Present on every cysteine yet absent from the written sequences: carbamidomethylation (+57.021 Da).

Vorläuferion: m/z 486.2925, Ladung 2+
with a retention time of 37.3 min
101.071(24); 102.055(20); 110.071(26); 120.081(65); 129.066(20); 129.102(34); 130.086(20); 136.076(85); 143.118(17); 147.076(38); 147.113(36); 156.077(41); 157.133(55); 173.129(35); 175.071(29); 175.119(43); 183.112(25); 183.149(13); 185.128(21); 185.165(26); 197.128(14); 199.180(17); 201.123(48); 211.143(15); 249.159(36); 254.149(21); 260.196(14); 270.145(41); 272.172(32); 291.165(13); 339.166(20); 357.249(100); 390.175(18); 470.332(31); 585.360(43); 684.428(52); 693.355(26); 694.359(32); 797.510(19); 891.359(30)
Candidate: SSLVDIPLK, almost certain
Formula: C44H78N10O14
Calculated mass: 970.5699 Da
Error: +0.6 ppm
Bonds covered: 7 of 8
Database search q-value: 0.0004
Observed mass: 970.570 Da
Peptide ends: one end was not made by the enzyme
Order taken from the database: none
Fragment annotation: y1 at 147.113, y2 at 260.196, y3 at 357.249, y4 at 470.332, y5 at 585.360, y6 at 684.428, y7 at 797.510, b2 at 175.071, y1-H2O at 129.102, y1-NH3 at 130.086, b3-H2O at 270.145, a2 at 147.076

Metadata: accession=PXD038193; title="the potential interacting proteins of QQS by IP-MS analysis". Taxon: Arabidopsis thaliana. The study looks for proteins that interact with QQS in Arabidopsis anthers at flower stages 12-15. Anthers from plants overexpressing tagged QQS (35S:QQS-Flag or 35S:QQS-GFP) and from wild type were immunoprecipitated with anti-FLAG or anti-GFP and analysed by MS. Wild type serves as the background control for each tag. Recorded for this sample: material: anthers; time: flower stage 12-15; genotype: QQS overexpression (35S:QQS-GFP); extract: anti-GFP immunoprecipitation. Proteolytic enzyme: trypsin. Spectra from LTQ, fragmentation method HCD.